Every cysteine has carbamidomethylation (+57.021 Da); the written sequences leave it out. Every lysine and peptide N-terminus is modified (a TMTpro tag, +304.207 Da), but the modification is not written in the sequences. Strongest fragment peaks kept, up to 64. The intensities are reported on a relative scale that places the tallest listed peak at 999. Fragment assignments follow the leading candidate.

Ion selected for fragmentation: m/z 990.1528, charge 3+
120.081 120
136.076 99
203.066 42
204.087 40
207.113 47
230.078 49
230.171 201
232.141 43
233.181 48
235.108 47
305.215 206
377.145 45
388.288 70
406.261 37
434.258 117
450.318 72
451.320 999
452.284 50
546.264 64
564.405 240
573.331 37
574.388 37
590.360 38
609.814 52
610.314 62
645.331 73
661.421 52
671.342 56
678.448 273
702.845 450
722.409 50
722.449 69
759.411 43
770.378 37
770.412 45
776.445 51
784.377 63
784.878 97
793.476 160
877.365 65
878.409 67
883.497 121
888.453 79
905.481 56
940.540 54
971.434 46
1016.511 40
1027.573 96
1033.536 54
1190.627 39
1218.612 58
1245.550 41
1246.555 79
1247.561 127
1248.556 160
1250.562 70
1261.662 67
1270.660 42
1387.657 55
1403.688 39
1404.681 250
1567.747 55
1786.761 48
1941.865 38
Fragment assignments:
451.32: y1 +K
564.41: y2 +I
678.45: y3 +N
793.48: y4 +D
940.54: y5 +F
1027.57: y6 +S
1270.66: y9 +GAD
434.26: b1 +E
590.36: b2 +R
776.45: b3 +W
905.48: b4 +E
1033.54: b5 +Q
1218.61: b7 +GQ
609.81: b7++
645.33: b8++ +A
1404.68: b9 +D
702.85: b9++
1567.75: b10 +Y
784.38: b10++
878.41: b12++ +MG
1941.87: b14 +AD
971.43: b14++
661.42: y3-NH3
573.33: b2-NH3
759.41: b3-NH3
888.45: b4-NH3
1016.51: b5-NH3
1387.66: b9-NH3
1250.56: b19-H2O++
406.26: a1
1190.63: a7
203.07: internal DS
207.11: internal SF-CO
230.08: internal DN
235.11: internal SF
377.15: internal FDN
120.08: Imm-F
136.08: Imm-Y
305.22: intact tag
610.31: b7++ iso1
784.88: b10++ iso1
Top candidate: ERWEQGQADYMGADSFDNIK
Certainty: high, 99%
Alternatives: -
Chemical formula: C117[13C]14H196N30[15N]4O42S | Precursor mass error: +1.6 ppm | Intensity explained: 74% | Cleavages seen: 17 of 19 | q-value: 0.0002 | Source protein: Glycogenin-1 (Gyg1, O08730) | Residues: 306-325 | Organism: Rattus norvegicus

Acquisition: Species: Rattus norvegicus. Recorded for this sample: material: whole brain. The proteins had been digested by trypsin. Run on Orbitrap Fusion, fragmented with HCD.